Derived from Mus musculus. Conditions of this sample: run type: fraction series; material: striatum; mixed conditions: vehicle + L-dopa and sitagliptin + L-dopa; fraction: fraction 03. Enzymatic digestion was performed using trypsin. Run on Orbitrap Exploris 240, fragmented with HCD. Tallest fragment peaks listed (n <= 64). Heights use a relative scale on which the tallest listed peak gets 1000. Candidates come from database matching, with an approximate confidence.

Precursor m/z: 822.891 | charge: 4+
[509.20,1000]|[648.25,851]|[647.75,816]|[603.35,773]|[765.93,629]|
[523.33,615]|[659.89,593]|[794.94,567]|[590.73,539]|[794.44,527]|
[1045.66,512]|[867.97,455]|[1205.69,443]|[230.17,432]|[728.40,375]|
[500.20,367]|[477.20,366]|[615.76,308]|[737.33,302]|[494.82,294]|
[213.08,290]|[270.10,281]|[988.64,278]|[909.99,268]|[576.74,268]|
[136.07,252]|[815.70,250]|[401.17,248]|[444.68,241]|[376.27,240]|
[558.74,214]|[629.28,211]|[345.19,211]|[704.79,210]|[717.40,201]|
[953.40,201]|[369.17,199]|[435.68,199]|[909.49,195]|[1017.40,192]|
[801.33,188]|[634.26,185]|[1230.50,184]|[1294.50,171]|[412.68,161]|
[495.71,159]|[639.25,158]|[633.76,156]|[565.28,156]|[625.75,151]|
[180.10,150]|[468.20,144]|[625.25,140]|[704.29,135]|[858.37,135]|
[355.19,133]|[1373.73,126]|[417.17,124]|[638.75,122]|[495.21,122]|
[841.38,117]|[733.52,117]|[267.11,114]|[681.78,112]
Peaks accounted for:
- 376.27: y1
- 733.52: y2
- 988.64: y5
- 494.82: y5²⁺
- 1045.66: y6
- 523.33: y6²⁺
- 1205.69: y7
- 603.35: y7²⁺
- 659.89: y8²⁺
- 717.40: y9²⁺
- 765.93: y10²⁺
- 794.44: y11²⁺
- 867.97: y12²⁺
- 345.19: b1
- 629.28: b3
- 801.33: b5
- 401.17: b5²⁺
- 444.68: b6²⁺
- 1017.40: b7
- 509.20: b7²⁺
- 590.73: b8²⁺
- 1294.50: b9
- 647.75: b9²⁺
- 704.29: b10²⁺
- 565.28: b3-CH4SO
- 737.33: b5-CH4SO
- 435.68: b6-H2O²⁺
- 953.40: b7-CH4SO
- 500.20: b7-H2O²⁺
- 1230.50: b9-CH4SO
- 638.75: b9-H2O²⁺
- 639.25: b9-NH3²⁺
- 213.08: internal PD
- 270.10: internal GPD
- 417.17: internal FGPD
- 136.07: Imm-Y
- 230.17: cleaved tag
- 648.25: b9²⁺ 13C
- 704.79: b10²⁺ 13C
- 794.94: y11²⁺ 13C
First choice: [+229.1629]-DM[+15.9949]HGDSEYNIM[+15.9949]FGPDIC[+57.0215]GPGTK[+229.1629]K[+229.1629] (confidence 99%)
Bonds covered: 18 of 22
From protein: Calreticulin (Calr, P14211)
Organism: Mus musculus
Observed mass: 3287.535 Da
Stretches of unproven order: M2-H3, G4-D5, P19-T21